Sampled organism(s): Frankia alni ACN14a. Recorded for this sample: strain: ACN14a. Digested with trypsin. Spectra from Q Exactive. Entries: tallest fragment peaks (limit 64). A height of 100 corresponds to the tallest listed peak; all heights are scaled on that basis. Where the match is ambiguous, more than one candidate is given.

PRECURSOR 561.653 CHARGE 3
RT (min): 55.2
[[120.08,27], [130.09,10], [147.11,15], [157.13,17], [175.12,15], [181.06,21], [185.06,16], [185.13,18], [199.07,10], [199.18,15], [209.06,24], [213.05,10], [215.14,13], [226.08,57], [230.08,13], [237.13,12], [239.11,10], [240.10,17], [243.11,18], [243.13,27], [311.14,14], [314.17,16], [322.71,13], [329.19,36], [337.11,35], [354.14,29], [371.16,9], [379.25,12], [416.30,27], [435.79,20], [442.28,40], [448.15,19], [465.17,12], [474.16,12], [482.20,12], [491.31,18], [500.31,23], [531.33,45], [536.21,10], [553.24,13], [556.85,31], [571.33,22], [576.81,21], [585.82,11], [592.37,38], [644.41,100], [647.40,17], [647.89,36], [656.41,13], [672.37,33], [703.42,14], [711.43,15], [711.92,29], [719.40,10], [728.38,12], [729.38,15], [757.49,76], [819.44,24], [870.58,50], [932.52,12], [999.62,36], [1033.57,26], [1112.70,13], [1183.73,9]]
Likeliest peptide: ENQQALELLLDRLK - high
Mods: none
Calculated mass: 1681.9363 Da
Explained intensity: 58%
Backbone bonds with an ion: 9 of 13
Protein: Transcription termination factor Rho (rho, Q0RD98)
Organism: Frankia alni
Peak identities: 147.11 y1, 416.30 y3, 531.33 y4, 644.41 y5, 322.71 y5++, 757.49 y6, 379.25 y6++, 870.58 y7, 435.79 y7++, 999.62 y8, 500.31 y8++, 1112.70 y9, 556.85 y9++, 1183.73 y10, 592.37 y10++, 130.09 y1-NH3, 491.31 y8-H2O++, 647.40 y11-H2O++, 647.89 y11-NH3++, 711.43 y12-H2O++, 711.92 y12-NH3++, 226.08 b2-H2O, 354.14 b3-H2O, 482.20 b4-H2O, 157.13 AL-CO internal, 185.13 AL internal, 215.14 LE-CO internal, 243.11 NQ internal, 243.13 LE internal, 314.17 ALE internal
Likely interfering peptide: DNSVVHTLFTEIGPR [z=3] - 175.12 y1, 230.08 b2, 329.19 y3, 442.28 y4, 672.37 y6, 819.44 y7, 932.52 y8, 1033.57 y9